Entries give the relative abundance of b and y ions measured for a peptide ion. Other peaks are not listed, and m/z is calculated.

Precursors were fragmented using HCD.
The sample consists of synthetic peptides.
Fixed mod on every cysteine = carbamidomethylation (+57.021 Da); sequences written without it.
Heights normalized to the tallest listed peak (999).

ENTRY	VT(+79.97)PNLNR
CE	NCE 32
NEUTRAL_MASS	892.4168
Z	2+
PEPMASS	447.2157
ProductMz | height | label
----- | ----- | -----
175.119 | 90 | y(1)
281.090 | 110 | b(2)
289.162 | 80 | y(2)
307.174 | 310 | y(5) 2+
402.246 | 160 | y(3)
516.289 | 490 | y(4)
613.342 | 999 | y(5)

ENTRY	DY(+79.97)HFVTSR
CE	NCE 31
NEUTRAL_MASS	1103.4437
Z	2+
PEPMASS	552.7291
ProductMz | height | label
----- | ----- | -----
175.119 | 140 | y(1)
262.151 | 110 | y(2)
359.064 | 40 | b(2)
363.199 | 440 | y(3)
373.701 | 929 | y(6) 2+
462.267 | 589 | y(4)
495.216 | 360 | y(7) 2+
496.123 | 480 | b(3)
609.336 | 999 | y(5)
643.191 | 220 | b(4)
742.260 | 130 | b(5)
746.394 | 220 | y(6)
843.307 | 20 | b(6)

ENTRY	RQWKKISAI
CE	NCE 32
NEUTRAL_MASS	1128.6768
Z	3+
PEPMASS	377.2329
ProductMz | height | label
----- | ----- | -----
132.102 | 999 | y(1)
203.139 | 120 | y(2)
285.167 | 270 | b(2)
364.222 | 370 | b(5) 2+
420.764 | 230 | b(6) 2+
464.280 | 200 | b(7) 2+
471.246 | 370 | b(3)
499.798 | 549 | b(8) 2+
531.350 | 50 | y(5)
599.341 | 599 | b(4)
727.436 | 310 | b(5)
840.520 | 30 | b(6)

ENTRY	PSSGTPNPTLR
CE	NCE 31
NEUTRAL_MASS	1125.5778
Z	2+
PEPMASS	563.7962
ProductMz | height | label
----- | ----- | -----
175.119 | 70 | y(1)
185.092 | 300 | b(2)
272.124 | 70 | b(3)
288.203 | 20 | y(2)
329.146 | 50 | b(4)
349.203 | 80 | y(6) 2+
430.193 | 160 | b(5)
486.303 | 130 | y(4)
600.346 | 40 | y(5)
641.289 | 20 | b(7)
697.399 | 999 | y(6)
798.447 | 100 | y(7)
855.468 | 210 | y(8)
942.500 | 559 | y(9)
952.473 | 10 | b(10)
1029.532 | 539 | y(10)

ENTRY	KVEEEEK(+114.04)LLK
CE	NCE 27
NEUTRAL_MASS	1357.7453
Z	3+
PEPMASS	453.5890
ProductMz | height | label
----- | ----- | -----
147.113 | 999 | y(1)
228.171 | 100 | b(2)
260.197 | 769 | y(2)
308.213 | 70 | y(4) 2+
357.213 | 200 | b(3)
372.734 | 40 | y(5) 2+
373.281 | 669 | y(3)
486.256 | 410 | b(4)
493.743 | 140 | b(7) 2+
550.285 | 120 | b(8) 2+
566.298 | 30 | y(8) 2+
606.827 | 70 | b(9) 2+
615.298 | 480 | b(5)
615.419 | 549 | y(4)
615.832 | 70 | y(9) 2+
744.341 | 270 | b(6)
744.461 | 210 | y(5)
873.504 | 50 | y(6)
986.479 | 130 | b(7)
1002.547 | 50 | y(7)
1099.563 | 140 | b(8)